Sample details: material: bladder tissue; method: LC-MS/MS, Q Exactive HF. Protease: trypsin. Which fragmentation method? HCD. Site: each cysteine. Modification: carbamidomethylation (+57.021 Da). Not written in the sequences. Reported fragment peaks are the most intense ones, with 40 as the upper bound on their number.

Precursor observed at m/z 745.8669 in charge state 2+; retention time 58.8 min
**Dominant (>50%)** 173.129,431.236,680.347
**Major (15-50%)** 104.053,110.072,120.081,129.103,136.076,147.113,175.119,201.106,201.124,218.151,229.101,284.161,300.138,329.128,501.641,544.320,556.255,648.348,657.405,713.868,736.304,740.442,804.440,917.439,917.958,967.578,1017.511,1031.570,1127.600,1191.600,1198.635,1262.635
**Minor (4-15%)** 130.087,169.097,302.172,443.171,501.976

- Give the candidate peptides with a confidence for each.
  1. MPACNIM(+15.99)LLGAQR	99%

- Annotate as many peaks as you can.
  104.053 immonium M; 175.119 y1; 201.106 a2; 229.101 b2; 300.138 b3; 329.128 int PAC; 431.236 y4; 443.171 int PACN; 544.320 y5; 556.255 int PACNI; 648.348 y12-CH4SO++; 657.405 y6; 680.347 y12++; 713.868 parent-CH4SO++; 740.442 y7-CH4SO; 804.440 y7; 1031.570 y9; 1127.600 y10-CH4SO; 1191.600 y10; 1198.635 y11-CH4SO; 1262.635 y11

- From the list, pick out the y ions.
  y1, y4, y5, y6, y7, y9, y10, y11 and y12.

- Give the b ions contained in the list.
  b2 and b3.

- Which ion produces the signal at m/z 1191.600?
  Identity of m/z 1191.600: y10 - the last 10 residues (CNIMLLGAQR), charge 1+.

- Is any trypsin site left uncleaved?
  Zero.